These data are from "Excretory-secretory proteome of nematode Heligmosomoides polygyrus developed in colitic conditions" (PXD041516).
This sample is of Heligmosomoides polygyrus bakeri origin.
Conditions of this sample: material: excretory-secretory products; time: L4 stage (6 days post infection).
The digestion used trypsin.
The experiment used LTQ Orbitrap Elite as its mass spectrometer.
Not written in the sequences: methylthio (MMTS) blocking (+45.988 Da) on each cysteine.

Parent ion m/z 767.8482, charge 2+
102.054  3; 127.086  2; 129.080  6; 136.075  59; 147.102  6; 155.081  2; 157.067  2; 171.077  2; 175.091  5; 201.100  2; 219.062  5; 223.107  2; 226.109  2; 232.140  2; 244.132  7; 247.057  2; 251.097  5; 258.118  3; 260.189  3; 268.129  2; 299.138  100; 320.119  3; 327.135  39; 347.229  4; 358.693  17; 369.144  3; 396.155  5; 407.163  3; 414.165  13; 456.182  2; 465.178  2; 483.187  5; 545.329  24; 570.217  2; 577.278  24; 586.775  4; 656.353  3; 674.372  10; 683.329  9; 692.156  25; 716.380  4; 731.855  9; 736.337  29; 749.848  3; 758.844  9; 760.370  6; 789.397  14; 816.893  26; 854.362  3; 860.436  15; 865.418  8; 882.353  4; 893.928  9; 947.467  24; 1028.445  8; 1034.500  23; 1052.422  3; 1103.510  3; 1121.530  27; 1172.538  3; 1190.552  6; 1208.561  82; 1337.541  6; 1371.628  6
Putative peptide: YYSSSSADEPTSLK (0.99)
Modified residues: none; Bonds covered: 10 of 13; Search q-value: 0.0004; Precursor neutral mass: 1533.682 Da; Order taken from the database: P10-T11, S12-K14
Ion assignments: 347.229 -> y3, 545.329 -> y5, 674.372 -> y6, 789.397 -> y7, 860.436 -> y8, 947.467 -> y9, 1034.500 -> y10, 1121.530 -> y11, 1208.561 -> y12, 1371.628 -> y13, 327.135 -> b2, 414.165 -> b3, 1190.552 -> y12-H2O, 396.155 -> b3-H2O, 483.187 -> b4-H2O, 570.217 -> b5-H2O, 299.138 -> a2, 758.844 -> prec-H2O 2+, 102.054 -> E immonium, 136.075 -> Y immonium